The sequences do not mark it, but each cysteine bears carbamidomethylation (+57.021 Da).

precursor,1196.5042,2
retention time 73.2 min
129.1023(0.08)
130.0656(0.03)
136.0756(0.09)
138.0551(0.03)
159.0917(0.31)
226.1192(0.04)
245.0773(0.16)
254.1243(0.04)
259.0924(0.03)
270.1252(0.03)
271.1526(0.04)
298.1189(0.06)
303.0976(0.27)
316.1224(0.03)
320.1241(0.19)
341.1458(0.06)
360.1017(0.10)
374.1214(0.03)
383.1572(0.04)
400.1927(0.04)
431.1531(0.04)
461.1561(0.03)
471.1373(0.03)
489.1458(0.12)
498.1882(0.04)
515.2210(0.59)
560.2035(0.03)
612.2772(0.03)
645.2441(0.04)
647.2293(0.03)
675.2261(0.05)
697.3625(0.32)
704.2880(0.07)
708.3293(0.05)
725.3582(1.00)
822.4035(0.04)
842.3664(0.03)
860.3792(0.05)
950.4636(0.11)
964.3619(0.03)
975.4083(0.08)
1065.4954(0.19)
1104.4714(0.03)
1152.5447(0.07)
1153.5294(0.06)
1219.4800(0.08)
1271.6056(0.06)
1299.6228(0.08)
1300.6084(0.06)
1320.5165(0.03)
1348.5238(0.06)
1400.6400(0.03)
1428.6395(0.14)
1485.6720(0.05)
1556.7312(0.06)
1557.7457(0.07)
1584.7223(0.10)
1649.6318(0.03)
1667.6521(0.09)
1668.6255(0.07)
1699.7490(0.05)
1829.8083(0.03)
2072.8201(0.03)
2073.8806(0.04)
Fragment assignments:
159.0917 immonium W
226.1192 internal-PQ
245.0773 internal-ED
254.1243 b2-NH3
271.1526 b2
320.1241 y2
341.1458 internal-PQD
360.1017 internal-DED
374.1214 internal-EDE
400.1927 b3
431.1531 y3-H2O
489.1458 internal-DEDE
498.1882 b4-NH3
515.2210 b4
612.2772 b5
675.2261 y5-H2O
697.3625 a6
704.2880 internal-PQDSFE
708.3293 b6-NH3
725.3582 b6
822.4035 b7
950.4636 b8
964.3619 y8
1065.4954 b9
1152.5447 b10
1400.6400 a12
1428.6395 b12
1485.6720 b13
1556.7312 a14
1557.7457 a14 13C
1584.7223 b14
1649.6318 y14-H2O
1667.6521 y14
1699.7490 b15
Potential peptides:
- NREDPLPQDSFEGVDEDEWD - 99%
Formula: C101H142N26O42; Theoretical neutral mass: 2390.9775 Da; Mass error: +6.8 ppm; Bonds covered: 14 of 19; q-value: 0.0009; From protein: Coronin-7 (CORO7, P57737); Protein positions: 906-925; Observed mass: 2390.994 Da; Order not fixed by the main ion series: N1-R2, F11-E12, E16-E18, W19-D20

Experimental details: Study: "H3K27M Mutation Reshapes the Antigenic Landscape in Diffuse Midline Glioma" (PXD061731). Sample: Homo sapiens. Conditions of this sample: strain: BT245; material: cells; genotype: H3K27M knockout (mutant H3F3A allele disrupted); health: diffuse midline glioma, H3K27-altered; treatment: untreated; medium: tumour stem medium; extract: HLA class I immunoprecipitation (W6/32). The peptides were analyzed without enzymatic digestion. Instrument: Orbitrap Exploris 480, HCD.